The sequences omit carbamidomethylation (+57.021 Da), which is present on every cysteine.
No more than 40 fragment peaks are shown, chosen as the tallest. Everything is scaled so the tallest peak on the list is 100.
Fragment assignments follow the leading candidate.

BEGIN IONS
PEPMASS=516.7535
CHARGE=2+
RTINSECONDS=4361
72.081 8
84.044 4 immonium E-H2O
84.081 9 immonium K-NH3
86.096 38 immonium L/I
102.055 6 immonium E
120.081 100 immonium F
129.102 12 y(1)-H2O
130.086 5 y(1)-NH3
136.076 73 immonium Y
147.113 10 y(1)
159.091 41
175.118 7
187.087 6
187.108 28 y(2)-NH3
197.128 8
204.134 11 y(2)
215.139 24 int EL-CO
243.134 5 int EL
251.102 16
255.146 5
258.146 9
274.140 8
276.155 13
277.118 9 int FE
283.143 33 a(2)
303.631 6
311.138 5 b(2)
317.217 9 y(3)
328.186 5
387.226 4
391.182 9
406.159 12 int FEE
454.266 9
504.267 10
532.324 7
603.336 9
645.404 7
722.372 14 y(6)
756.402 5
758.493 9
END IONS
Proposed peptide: FYFEELGK
Estimated probability: 99%
Mods: none; Calculated monoisotopic mass: 1031.4964 Da; Backbone bonds with an ion: 4 of 7; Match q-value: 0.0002; Protein: Polypeptide N-acetylgalactosaminyltransferase 2 (GALNT2, Q10471); Location: 316-323; Species: Homo sapiens

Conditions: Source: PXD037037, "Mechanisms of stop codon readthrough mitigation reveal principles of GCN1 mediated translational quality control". The study's record names Caenorhabditis elegans and Homo sapiens. The protein sample was treated with trypsin for digestion. Note that the data were acquired on Q Exactive HF with HCD fragmentation.